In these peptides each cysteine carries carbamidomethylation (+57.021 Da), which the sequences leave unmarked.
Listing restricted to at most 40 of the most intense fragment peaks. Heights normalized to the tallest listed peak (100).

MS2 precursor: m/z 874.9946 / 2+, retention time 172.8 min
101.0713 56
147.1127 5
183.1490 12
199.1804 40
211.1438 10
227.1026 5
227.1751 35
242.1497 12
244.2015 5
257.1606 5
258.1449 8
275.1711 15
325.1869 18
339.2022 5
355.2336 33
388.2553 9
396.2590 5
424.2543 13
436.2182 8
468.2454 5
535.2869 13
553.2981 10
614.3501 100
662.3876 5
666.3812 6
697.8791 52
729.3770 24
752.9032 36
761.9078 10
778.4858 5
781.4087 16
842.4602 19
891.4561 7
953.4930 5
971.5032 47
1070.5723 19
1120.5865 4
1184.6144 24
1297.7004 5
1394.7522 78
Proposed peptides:
  LLQPLNVEIDPEIQK (99%)
Calculated mass: 1747.9720 Da | Error: +1.5 ppm | Share of listed intensity explained: 93% | Cleavages seen: 12 of 14 | Organism: Homo sapiens | Precursor neutral mass: 1747.975 Da | Order not fixed by the main ion series: P11-E12
Interpreted peaks:
101.0713 56 imm Q
147.1127 5 y1
183.1490 12 int(PL-CO)
199.1804 40 a2
211.1438 10 int(PL)
227.1026 5 int(PE)
227.1751 35 b2
242.1497 12 int(LQ)
244.2015 5 ?
257.1606 5 y2-H2O
258.1449 8 y2-NH3
275.1711 15 y2
325.1869 18 int(PLN)
339.2022 5 int(LQP)
355.2336 33 b3
388.2553 9 y3
396.2590 5 ?
424.2543 13 int(PLNV)
436.2182 8 ?
468.2454 5 int(PEIQ)
535.2869 13 ?
553.2981 10 int(PLNVE)
614.3501 100 y5
662.3876 5 b6-NH3
666.3812 6 int(PLNVEI)
697.8791 52 y12 2+
729.3770 24 y6
752.9032 36 y13-H2O 2+
761.9078 10 y13 2+
778.4858 5 b7
781.4087 16 ?
842.4602 19 y7
891.4561 7 ?
953.4930 5 y8-H2O
971.5032 47 y8
1070.5723 19 y9
1120.5865 4 ?
1184.6144 24 y10
1297.7004 5 y11
1394.7522 78 y12

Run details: The sample comes from Homo sapiens. Experimental condition: material: colorectal tissue, microdissected cells (FFPE); clinical group: cancer. The method of fragmentation was HCD.